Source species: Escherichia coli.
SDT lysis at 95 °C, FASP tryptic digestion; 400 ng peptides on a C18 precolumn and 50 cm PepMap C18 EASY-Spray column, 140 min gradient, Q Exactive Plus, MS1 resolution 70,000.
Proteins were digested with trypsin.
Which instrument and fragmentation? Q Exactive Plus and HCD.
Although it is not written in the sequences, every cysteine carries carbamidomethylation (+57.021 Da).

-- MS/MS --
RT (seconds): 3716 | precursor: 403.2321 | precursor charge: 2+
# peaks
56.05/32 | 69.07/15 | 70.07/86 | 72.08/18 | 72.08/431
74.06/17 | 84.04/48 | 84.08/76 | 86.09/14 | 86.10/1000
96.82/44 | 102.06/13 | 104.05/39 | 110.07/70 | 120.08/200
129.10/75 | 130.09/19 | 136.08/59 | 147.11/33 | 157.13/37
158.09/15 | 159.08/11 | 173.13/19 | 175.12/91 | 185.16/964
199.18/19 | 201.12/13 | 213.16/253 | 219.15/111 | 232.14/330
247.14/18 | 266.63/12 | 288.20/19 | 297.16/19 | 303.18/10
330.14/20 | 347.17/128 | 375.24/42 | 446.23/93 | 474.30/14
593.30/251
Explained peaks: 72.08 -> V immonium; 86.10 -> L/I immonium; 120.08 -> F immonium; 158.09 -> y1-NH3; 175.12 -> y1; 185.16 -> a2; 213.16 -> b2; 219.15 -> VF-CO internal; 232.14 -> y2; 247.14 -> VF internal; 297.16 -> y5++; 330.14 -> y3-NH3; 347.17 -> y3; 446.23 -> y4; 593.30 -> y5
Peptide matches: {"LVFVDGR": 0.99}
Mods: none
Formula: C37H60N10O10
Precursor error: +0.3 ppm
Backbone bonds with an ion: 5 of 6
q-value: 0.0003
Protein match: Iron-sulfur cluster assembly protein SufD (sufD, P77689)
Residues: 86-92
Precursor neutral mass: 804.450 Da
Order not shown by the fragments: L1-V2